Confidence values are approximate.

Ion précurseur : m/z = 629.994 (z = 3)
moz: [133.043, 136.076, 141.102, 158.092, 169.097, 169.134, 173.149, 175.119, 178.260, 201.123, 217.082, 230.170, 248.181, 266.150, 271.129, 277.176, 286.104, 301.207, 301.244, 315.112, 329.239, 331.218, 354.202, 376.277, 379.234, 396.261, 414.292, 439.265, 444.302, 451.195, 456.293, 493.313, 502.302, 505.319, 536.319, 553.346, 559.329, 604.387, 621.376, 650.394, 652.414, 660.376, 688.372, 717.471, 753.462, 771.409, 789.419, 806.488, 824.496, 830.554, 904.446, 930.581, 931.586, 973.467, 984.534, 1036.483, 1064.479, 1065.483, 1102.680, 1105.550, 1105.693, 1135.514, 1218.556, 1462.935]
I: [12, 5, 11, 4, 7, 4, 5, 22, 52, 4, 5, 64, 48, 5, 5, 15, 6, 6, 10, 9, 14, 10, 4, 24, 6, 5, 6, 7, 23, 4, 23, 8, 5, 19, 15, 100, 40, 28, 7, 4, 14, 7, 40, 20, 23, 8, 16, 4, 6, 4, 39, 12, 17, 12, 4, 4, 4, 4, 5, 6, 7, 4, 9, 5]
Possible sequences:
- [+229.1629]-TLN[+0.9840]ETDC[+57.0215]ATVPPAIR | 99%
Bonds covered: 12 of 14 | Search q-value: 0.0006 | Residues the ladder does not order: P12-I14
Peak assignments: C(cam) immonium = 133.04 | internal PA-CO = 141.10 | y1-NH3 = 158.09 | internal PA = 169.10 | y1 = 175.12 | internal TV = 201.12 | internal TD = 217.08 | tag ion = 230.17 | internal PPA = 266.15 | y5 2+ = 277.18 | b1 = 331.22 | internal PPAI = 379.23 | y4-NH3 = 439.27 | b2 = 444.30 | y4 = 456.29 | y5-NH3 = 536.32 | y5 = 553.35 | b3 = 559.33 | y6 = 652.41 | a4 = 660.38 | b4 = 688.37 | y7 = 753.46 | b5-H2O = 771.41 | b5 = 789.42 | y8-H2O = 806.49 | y8 = 824.50 | b6 = 904.45 | y9 = 984.53 | a7 = 1036.48 | b7 = 1064.48 | b7 isotope = 1065.48 | b8 = 1135.51 | b9-H2O = 1218.56

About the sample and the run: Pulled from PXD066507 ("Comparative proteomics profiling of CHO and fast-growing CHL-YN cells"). Organism of origin: Cricetulus griseus. Recorded for this sample: tmt channels: CHO-K1-IgG cells, CHL-YN-IgG cells, lung tissue (triplicates); fraction: 23. Protein cleavage by trypsin. Recorded with HCD fragmentation (instrument: Orbitrap Fusion Lumos).